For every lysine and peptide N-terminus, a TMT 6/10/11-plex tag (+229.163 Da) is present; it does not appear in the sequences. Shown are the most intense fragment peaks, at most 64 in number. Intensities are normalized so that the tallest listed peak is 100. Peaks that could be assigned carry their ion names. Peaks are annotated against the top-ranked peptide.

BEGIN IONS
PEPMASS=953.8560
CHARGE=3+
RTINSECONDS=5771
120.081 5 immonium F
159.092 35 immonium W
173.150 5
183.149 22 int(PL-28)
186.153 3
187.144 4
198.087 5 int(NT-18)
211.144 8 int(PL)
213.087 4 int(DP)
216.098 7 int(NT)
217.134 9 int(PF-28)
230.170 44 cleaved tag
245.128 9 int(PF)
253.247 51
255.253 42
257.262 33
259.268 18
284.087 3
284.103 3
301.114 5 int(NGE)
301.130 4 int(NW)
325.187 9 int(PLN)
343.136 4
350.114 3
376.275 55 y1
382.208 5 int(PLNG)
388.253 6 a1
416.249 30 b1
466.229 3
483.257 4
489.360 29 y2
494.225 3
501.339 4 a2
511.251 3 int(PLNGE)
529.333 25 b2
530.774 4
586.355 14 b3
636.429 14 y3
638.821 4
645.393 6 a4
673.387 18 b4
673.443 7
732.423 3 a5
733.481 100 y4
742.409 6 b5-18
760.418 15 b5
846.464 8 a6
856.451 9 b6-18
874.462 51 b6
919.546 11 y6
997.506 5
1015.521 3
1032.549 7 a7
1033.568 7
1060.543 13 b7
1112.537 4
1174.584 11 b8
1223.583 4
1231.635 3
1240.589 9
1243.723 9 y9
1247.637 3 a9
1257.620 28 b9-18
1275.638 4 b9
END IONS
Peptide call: WIGSSNWNTILDPLNGEPFIK [99%]
Modifications: only the fixed ones
Formula: C128[13C]8H205N29[15N]2O36
Error: +3.1 ppm
Matched intensity: 74%
Protein match: Aldehyde dehydrogenase domain-containing protein (KIW84_041706, A0A9D5ASE6)
Location: 60-80
Measured neutral mass: 2858.546 Da

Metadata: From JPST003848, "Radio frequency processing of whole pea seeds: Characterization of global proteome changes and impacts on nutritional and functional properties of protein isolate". Source organism: Lathyrus oleraceus subsp. oleraceus. Sample conditions: material: seed protein isolate. Digestion: trypsin. Instrument used: Q Exactive.